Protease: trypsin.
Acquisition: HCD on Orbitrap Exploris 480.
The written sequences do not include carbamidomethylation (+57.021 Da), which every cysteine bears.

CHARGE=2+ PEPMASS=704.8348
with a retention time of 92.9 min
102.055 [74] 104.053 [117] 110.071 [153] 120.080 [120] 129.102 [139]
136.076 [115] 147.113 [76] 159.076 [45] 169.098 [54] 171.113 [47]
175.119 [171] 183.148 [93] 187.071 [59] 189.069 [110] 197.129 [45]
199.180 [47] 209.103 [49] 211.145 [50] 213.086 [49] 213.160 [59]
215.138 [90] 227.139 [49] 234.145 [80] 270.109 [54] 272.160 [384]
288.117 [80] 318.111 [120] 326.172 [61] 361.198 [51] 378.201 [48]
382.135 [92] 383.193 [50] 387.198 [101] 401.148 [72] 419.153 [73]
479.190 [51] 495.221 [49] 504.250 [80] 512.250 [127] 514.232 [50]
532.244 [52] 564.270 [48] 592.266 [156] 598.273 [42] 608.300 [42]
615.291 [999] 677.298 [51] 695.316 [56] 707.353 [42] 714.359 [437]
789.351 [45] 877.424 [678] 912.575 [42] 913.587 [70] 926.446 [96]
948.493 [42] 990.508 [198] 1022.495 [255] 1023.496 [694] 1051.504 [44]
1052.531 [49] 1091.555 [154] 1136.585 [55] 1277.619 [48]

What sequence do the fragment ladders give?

From precursor m/z 704.8348 and charge 2+, the neutral mass comes to 1407.655 Da.

Series: y; read from: C-terminus; start: water plus a proton (19.018):
y1 175.119: +156.101 = R
y3 387.198: +212.079 = a mass that would fit D + P
y5 615.291: +228.093 = a mass that would fit D + L/I, or E + V, or M + P, or N + N
y6 714.359: +99.068 = V
y7 877.424: +163.065 = Y
y8 990.508: +113.084 = L/I
y9 1091.555: +101.047 = T
y 1277.619: +186.064 = a mass that would fit W, or A + D, or E + G
From the last y ion up to MH+: 131.04 = M

Start at 1.007 (a proton) and follow the b series from the N-terminus:
b2 189.069: +188.062 = a mass that would fit G + M, or S + T
b3 318.111: +129.042 = E
b5 532.244: +214.133 = a mass that would fit L/I + T

From b 189.069, y 1277.619 and the neutral mass: 57.02 = G

What the steps support is MGETLYV(228.093 Da)(212.079 Da)R; they leave the rest open. I and L are not distinguished.

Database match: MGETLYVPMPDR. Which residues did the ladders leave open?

PM accounts for the 228.093 gap (calc. 228.093).
PD accounts for the 212.079 gap (calc. 212.080).
Whole peptide: calculated 1407.653 Da, measured 1407.655.

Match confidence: near certain
Identified fragments: 175.119 (y1), 387.198 (y3), 615.291 (y5), 714.359 (y6), 877.424 (y7), 990.508 (y8), 1091.555 (y9), 1277.619 (y11), 189.069 (b2), 318.111 (b3), 532.244 (b5), 401.148 (b4-H2O), 514.232 (b5-H2O), 677.298 (b6-H2O), 504.250 (a5), 159.076 (GE-CO internal), 187.071 (GE internal), 197.129 (VP internal), 213.086 (PD internal), 215.138 (TL internal), 270.109 (GET-H2O internal), 288.117 (GET internal), 378.201 (TLY internal), 102.055 (immonium E), 104.053 (immonium M), 136.076 (immonium Y)